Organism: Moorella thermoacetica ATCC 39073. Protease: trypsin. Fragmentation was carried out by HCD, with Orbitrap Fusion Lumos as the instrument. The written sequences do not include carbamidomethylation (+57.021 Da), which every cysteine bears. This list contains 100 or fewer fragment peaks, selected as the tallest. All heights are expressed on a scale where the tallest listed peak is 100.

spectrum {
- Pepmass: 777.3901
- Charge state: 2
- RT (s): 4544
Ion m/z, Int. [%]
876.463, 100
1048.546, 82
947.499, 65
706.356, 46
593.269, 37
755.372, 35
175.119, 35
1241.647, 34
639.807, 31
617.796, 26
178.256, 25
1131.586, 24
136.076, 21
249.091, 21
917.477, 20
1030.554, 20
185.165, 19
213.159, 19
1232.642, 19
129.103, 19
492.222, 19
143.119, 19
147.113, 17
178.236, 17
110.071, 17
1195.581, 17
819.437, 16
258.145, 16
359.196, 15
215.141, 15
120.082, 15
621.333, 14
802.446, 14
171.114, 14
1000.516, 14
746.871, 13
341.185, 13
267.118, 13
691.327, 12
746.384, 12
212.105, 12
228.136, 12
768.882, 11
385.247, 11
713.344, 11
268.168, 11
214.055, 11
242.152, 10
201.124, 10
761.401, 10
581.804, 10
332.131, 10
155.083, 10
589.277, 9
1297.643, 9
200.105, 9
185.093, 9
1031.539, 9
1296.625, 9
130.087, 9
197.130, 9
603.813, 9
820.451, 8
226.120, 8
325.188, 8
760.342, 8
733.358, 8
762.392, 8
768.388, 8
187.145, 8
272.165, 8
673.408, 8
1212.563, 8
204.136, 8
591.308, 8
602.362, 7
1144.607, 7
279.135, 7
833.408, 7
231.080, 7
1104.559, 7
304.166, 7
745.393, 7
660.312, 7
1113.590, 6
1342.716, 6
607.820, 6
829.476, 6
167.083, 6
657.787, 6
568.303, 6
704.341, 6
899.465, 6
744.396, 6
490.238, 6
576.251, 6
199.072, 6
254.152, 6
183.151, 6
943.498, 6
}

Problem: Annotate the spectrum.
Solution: y1 at 175.119 | internal-AGL at 242.152 | b3 at 258.145 | b4-H2O at 341.185 | b4 at 359.196 | internal-GLLT at 385.247 | y4 at 492.222 | y5-NH3 at 576.251 | y5 at 593.269 | y12-H2O²⁺ at 639.807 | y6 at 706.356 | precursor-CH4SO²⁺ at 745.393 | precursor-H2O²⁺ at 768.388 | precursor-NH3²⁺ at 768.882 | y7 at 819.437 | y8 at 876.463 | b10-H2O at 943.498 | y9 at 947.499 | y10 at 1048.546 | y11-CH4SO at 1131.586 | y11 at 1195.581 | y12 at 1296.625

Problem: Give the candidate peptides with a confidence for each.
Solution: SGITM(ox)TAGLLTGMER
Match confidence: secure, 99%

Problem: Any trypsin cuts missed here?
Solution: It has none.

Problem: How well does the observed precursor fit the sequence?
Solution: Error +4.3 ppm vs. calculated m/z 777.3867.

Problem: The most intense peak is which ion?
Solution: At m/z 876.463 the ion is y8, which denotes the last 8 residues (GLLTGMER), charge 1+.